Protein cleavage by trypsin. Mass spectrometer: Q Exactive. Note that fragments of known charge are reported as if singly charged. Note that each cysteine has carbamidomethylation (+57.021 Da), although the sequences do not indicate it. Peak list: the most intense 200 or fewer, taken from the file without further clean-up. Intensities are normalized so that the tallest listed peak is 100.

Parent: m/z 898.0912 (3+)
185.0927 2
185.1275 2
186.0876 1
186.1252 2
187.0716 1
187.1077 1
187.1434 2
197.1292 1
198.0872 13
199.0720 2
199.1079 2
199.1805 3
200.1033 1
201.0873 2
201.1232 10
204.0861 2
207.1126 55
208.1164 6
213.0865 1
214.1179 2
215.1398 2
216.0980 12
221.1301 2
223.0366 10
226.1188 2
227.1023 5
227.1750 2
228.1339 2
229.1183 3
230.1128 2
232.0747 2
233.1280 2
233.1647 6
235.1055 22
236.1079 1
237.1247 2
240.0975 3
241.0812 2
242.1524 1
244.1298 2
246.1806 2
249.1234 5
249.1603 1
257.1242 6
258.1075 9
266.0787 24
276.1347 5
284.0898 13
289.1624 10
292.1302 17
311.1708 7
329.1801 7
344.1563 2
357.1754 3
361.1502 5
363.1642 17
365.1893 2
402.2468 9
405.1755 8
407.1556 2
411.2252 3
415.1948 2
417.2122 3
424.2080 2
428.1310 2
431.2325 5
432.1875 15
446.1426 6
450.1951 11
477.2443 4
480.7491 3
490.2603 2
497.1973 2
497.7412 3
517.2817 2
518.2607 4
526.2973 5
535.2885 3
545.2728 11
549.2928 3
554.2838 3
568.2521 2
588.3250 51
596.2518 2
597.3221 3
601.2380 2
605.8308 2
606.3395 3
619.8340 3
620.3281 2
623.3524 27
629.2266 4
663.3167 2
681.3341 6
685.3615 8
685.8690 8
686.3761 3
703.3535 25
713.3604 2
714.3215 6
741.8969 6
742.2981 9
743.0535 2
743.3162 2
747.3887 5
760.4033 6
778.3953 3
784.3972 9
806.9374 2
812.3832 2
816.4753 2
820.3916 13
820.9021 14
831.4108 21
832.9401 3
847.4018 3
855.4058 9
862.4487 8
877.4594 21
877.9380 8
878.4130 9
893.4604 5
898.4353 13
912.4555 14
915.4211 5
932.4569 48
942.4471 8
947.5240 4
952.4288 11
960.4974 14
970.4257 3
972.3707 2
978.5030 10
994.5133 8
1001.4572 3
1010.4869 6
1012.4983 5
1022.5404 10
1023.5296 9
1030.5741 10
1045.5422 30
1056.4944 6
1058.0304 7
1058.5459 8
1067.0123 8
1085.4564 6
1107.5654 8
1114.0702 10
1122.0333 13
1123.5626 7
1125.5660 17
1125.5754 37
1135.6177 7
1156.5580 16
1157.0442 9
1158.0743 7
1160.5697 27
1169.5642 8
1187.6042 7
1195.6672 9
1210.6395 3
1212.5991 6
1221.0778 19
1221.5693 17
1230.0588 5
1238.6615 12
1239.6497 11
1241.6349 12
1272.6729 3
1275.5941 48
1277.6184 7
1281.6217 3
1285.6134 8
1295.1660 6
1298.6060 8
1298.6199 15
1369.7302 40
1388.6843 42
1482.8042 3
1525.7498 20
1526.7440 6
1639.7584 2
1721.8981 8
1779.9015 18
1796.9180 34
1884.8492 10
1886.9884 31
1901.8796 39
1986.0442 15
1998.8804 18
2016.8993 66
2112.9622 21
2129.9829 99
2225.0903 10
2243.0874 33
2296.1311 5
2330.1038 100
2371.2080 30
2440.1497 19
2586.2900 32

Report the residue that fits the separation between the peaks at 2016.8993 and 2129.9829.
The gap is 113.0836, which matches leucine or isoleucine (L/I), residue mass 113.0841.

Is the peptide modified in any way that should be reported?
No reportable modification.

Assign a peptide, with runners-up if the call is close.
AYQSLIDFDNHLDDITQDWLNR
Match confidence: high, 99%

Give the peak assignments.
289.16 y2 +NR, 402.25 y3 +L, 588.33 y4 +W, 703.35 y5 +D, 831.41 y6 +Q, 932.46 y7 +T, 1045.54 y8 +I, 1160.57 y9 +D, 1275.59 y10 +D, 1388.68 y11 +L, 1525.75 y12 +H, 1639.76 y13 +N, 820.39 y13^2+, 1901.88 y15 +FD, 2016.90 y16 +D, 2129.98 y17 +I, 2243.09 y18 +L, 1122.03 y18^2+, 2330.10 y19 +S, 235.11 b2 +AY, 363.16 b3 +Q, 450.20 b4 +S, 915.42 y7-17, 1884.85 y15-17, 942.45 y15-18^2+, 1998.88 y16-18, 2112.96 y17-17, 1056.49 y17-18^2+, 2225.09 y18-18, 1156.56 y19-18^2+, 1157.04 y19-17^2+, 2440.15 y20-18, 1221.08 y20-17^2+, 432.19 b4-18, 545.27 b5-18, 207.11 a2, 187.14 int(IT-28), 197.13 int(IT-18), 198.09 int(QS-18), 199.18 int(LI-28), 201.12 int(SL), 215.14 int(IT), 216.10 int(QS), 227.18 int(LI), 228.13 int(LN), 229.12 int(ID), 230.11 int(TQ), 292.13 int(YQ), 311.17 int(QSL-18), 329.18 int(QSL), 415.19 int(DWL), 208.12 a2 M+1, 236.11 b2 M+1, 1221.57 y20-17^2+ M+1, 1526.74 y12 M+1

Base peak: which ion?
m/z 2330.1038 is due to y19, that is, the last 19 residues (SLIDFDNHLDDITQDWLNR), charge 1+.

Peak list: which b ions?
b2, b3 and b4.

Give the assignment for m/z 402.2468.
The annotation at m/z 402.2468 is y3, which stands for the last 3 residues (LNR), charge 1+.

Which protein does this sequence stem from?
MPN domain-containing protein (NEMVEDRAFT_v1g160601, A7RMN9), residues 166 to 187.